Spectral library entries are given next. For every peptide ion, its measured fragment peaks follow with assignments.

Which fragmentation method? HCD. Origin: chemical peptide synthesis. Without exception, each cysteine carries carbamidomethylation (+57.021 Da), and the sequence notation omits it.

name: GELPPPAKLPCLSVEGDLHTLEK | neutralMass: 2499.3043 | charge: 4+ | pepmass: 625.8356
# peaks
110.0715 -- 0.900 (immonium H)
120.0809 -- 0.548
126.0552 -- 0.377
129.1025 -- 0.917 (y_1-18)
130.0862 -- 0.198 (y_1-17)
133.0429 -- 0.156 (immonium C(cam))
136.0758 -- 0.791
141.0662 -- 0.246
141.1019 -- 0.161
147.1128 -- 0.353 (y_1)
159.0771 -- 0.624 (a_2)
159.1130 -- 0.161
167.1180 -- 0.146
173.1284 -- 0.236
175.1199 -- 0.267
183.1495 -- 0.374
187.0716 -- 1.000 (b_2)
189.1277 -- 0.731
195.1130 -- 0.178
201.1237 -- 0.276
205.1228 -- 0.435
211.1439 -- 0.207
217.1339 -- 0.299
240.1343 -- 0.149
243.1159 -- 0.826
249.1599 -- 0.291
251.1510 -- 0.214
253.0884 -- 0.164
258.0923 -- 0.273
258.1449 -- 0.203 (y_2-18)
277.1540 -- 0.198
284.1247 -- 0.141
297.1920 -- 0.221 (PAK internal)
300.1549 -- 0.217 (b_3)
314.1776 -- 0.160 (y_5(2+))
370.7191 -- 0.159 (y_6(2+))
371.1744 -- 0.171 (LPC internal)
382.7097 -- 0.176
394.2432 -- 0.308 (PPAK internal)
410.2774 -- 0.371 (PAKL internal)
425.2533 -- 0.140
473.7744 -- 0.140
489.3156 -- 0.171
490.2867 -- 0.336 (y_4)
507.3296 -- 0.147 (PPAKL internal)
512.2621 -- 0.167 (y_9-18(2+))
614.3207 -- 0.142 (y_11(2+))
702.0418 -- 0.178 (y_19(3+))
702.7131 -- 0.164
740.4357 -- 0.251 (y_6)
748.3666 -- 0.141
764.4071 -- 0.140
766.3808 -- 0.175
799.4008 -- 0.195 (y_14(2+))
912.4789 -- 0.613 (y_8)
915.4418 -- 0.160
1004.0342 -- 0.147 (y_18(2+))
1009.5120 -- 0.196
1023.4946 -- 0.139
1041.5212 -- 0.569 (y_9)
1140.5817 -- 0.221 (y_10)
1227.6351 -- 0.316 (y_11)
1228.6199 -- 0.192
1597.7913 -- 0.162 (y_14)
Estimated probability: 0.99

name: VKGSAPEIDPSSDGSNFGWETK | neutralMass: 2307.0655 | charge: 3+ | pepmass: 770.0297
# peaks
116.0707 -- 0.098 (y_2-17(2+))
120.0810 -- 0.154 (immonium F)
129.1024 -- 0.938 (y_1-18)
130.0866 -- 0.130 (y_1-17)
140.0708 -- 0.096
147.1131 -- 0.250 (y_1)
157.0972 -- 0.293 (PS-28 internal)
159.0915 -- 0.252 (immonium W)
167.0817 -- 0.173 (PS-18 internal)
185.0922 -- 0.476 (PS internal)
199.1076 -- 0.228 (PE-28 internal)
203.0668 -- 0.088 (SD internal)
213.0869 -- 0.152 (DP internal)
227.1027 -- 0.655 (PE internal)
228.1710 -- 0.132 (b_2)
229.1186 -- 0.151 (ID internal)
230.1499 -- 0.112 (y_2-18)
244.1081 -- 0.158 (GW internal)
248.1605 -- 0.698 (y_2)
254.1137 -- 0.158
282.1079 -- 0.112 (DPS-18 internal)
300.1186 -- 0.130 (DPS internal)
301.1513 -- 0.116
326.1810 -- 0.088
340.1876 -- 0.242 (PEI internal)
344.1931 -- 0.333 (KGSA internal)
351.1287 -- 0.085
354.1758 -- 0.217
359.1926 -- 0.475 (y_3-18)
369.1390 -- 0.102
372.1870 -- 0.482
373.1467 -- 0.099
377.2032 -- 0.329 (y_3)
387.1500 -- 0.267 (DPSS internal)
415.2676 -- 0.083 (a_5)
424.1823 -- 0.080
425.2506 -- 0.112 (b_5-18)
437.2003 -- 0.088
442.1910 -- 0.084
443.2612 -- 0.513 (b_5)
455.2137 -- 1.000 (PEID internal)
526.2515 -- 0.120
555.2804 -- 0.081
563.2842 -- 0.314 (y_4)
570.2877 -- 0.130
620.3042 -- 0.789 (y_5)
669.3561 -- 0.669 (b_7)
670.3702 -- 0.165
683.3725 -- 0.108
706.3097 -- 0.110 (y_13(2+))
754.4465 -- 0.129 (a_8)
767.3729 -- 0.475 (y_6)
782.4424 -- 0.241 (b_8)
798.4001 -- 0.188
879.4601 -- 0.124 (b_9-18)
881.4154 -- 0.252 (y_7)
897.4687 -- 0.714 (b_9)
968.4498 -- 0.192 (y_8)
1007.4469 -- 0.081
1025.4686 -- 0.470 (y_9)
1140.4979 -- 0.245 (y_10)
1227.5297 -- 0.286 (y_11)
1314.5569 -- 0.215 (y_12)
1411.6078 -- 0.144 (y_13)
Estimated probability: 0.99

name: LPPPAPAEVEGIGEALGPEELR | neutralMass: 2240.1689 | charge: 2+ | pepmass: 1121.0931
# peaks
126.0551 -- 0.322
129.1017 -- 0.056
141.1012 -- 0.105 (PA-28 internal)
167.1183 -- 0.141 (PP-28 internal)
169.0971 -- 0.248 (PA internal)
175.1187 -- 0.233 (y_1)
183.1491 -- 0.801 (a_2)
195.1128 -- 0.397 (PP internal)
211.1440 -- 0.536 (b_2)
238.1549 -- 0.054
266.1498 -- 0.560 (PPA internal)
288.2031 -- 0.323 (y_2)
298.1391 -- 0.287 (PAE internal)
308.1971 -- 0.140 (b_3)
335.2069 -- 0.112
337.1869 -- 0.055 (PAPA internal)
363.2026 -- 0.488 (PPPA internal)
369.2144 -- 0.070
397.2076 -- 0.114 (PAEV internal)
417.2456 -- 0.145 (y_3)
434.2433 -- 0.048 (PPAPA internal)
448.2909 -- 0.051 (a_5)
466.2275 -- 0.071 (PAPAE internal)
476.2840 -- 0.067 (b_5)
526.2501 -- 0.120 (PAEVE internal)
563.2827 -- 0.160 (PPAPAE internal)
565.3003 -- 0.059 (PAPAEV internal)
583.2755 -- 0.081 (PAEVEG internal)
626.3146 -- 0.049 (y_5-17)
634.3546 -- 0.058
643.3469 -- 0.142 (y_5)
662.3485 -- 0.084
683.3369 -- 0.064 (y_6-17)
696.3539 -- 0.060
700.3599 -- 0.314 (y_6)
791.3847 -- 0.066
813.4536 -- 0.161 (y_7)
883.4515 -- 0.091 (y_17(2+))
884.4817 -- 0.404 (y_8)
918.9671 -- 0.050 (y_18(2+))
953.4728 -- 0.058
967.4902 -- 0.071 (y_19(2+))
968.0015 -- 0.114
1007.5206 -- 0.053 (y_20-17(2+))
1013.5244 -- 0.088 (y_9)
1016.0234 -- 1.000 (y_20(2+))
1064.5507 -- 0.150 (y_21(2+))
1065.0526 -- 0.243 (y_21(2+) M+1)
1070.5481 -- 0.476 (y_10)
1147.5573 -- 0.046
1183.6195 -- 0.107 (y_11)
1218.6233 -- 0.050
1240.6550 -- 0.465 (y_12)
1351.6753 -- 0.056 (y_13-18)
1369.6915 -- 0.300 (y_13)
1468.7709 -- 0.248 (y_14)
1469.7443 -- 0.224
1597.8101 -- 0.080 (y_15)
1668.8517 -- 0.096 (y_16)
1765.9037 -- 0.532 (y_17)
1767.8691 -- 0.163
1836.9448 -- 0.135 (y_18)
1933.9868 -- 0.351 (y_19)
1935.9349 -- 0.138
Estimated probability: 0.99